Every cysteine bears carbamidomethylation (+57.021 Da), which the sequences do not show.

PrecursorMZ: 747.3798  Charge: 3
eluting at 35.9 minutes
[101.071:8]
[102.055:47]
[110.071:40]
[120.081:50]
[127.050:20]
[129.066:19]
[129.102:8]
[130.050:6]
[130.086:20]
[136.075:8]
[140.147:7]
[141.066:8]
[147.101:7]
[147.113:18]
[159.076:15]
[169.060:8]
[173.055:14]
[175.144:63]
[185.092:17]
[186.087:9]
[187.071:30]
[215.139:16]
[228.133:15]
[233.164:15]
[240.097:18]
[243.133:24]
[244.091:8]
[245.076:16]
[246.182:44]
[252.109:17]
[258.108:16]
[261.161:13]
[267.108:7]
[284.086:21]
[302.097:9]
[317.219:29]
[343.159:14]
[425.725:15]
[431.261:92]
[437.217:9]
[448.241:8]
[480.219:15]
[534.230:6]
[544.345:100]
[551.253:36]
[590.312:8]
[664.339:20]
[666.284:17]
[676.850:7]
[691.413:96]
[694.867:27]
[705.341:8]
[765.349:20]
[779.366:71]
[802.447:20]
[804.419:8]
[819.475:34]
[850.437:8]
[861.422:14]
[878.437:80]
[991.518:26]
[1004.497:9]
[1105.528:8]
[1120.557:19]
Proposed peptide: TAFTSEQLIELERQFGENK (probable, 90%)
PTMs: none
Chemical formula: C98H154N26O34
Calculated monoisotopic mass: 2239.1121 Da
Backbone bonds with an ion: 7 of 18
Protein match: Homeobox domain-containing protein (A0A7I4XTX8)
Protein's organism: Haemonchus contortus
Residues whose order the peaks leave open: T1-E6, L11-E17
Peak annotations: 878.44 [b8], 120.08 [immonium F], 102.06 [immonium E], 991.52 [b9], 802.45 [y13^2], 130.09 [y1-NH3], 765.35 [b7], 1120.56 [b10], 147.11 [y1], 861.42 [y7-NH3], 261.16 [y2], 705.34 [y6-NH3], 101.07 [immonium Q], 850.44 [a8], 129.10 [y1-H2O]

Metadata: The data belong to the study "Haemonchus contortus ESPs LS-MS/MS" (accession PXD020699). Sample from Haemonchus contortus. The study looks for Haemonchus contortus excretory-secretory proteins that bind goat TGF-β1, a cytokine regulating immunity in nematode infection. ESPs were incubated with recombinant goat TGF-β1 and co-immunoprecipitated with anti-TGF-β1 antibody, with normal mouse IgG as negative control, and precipitates were identified by shotgun LC-MS/MS. The digesting enzyme was trypsin. The measurements used Q Exactive as the mass spectrometer and HCD for fragmentation.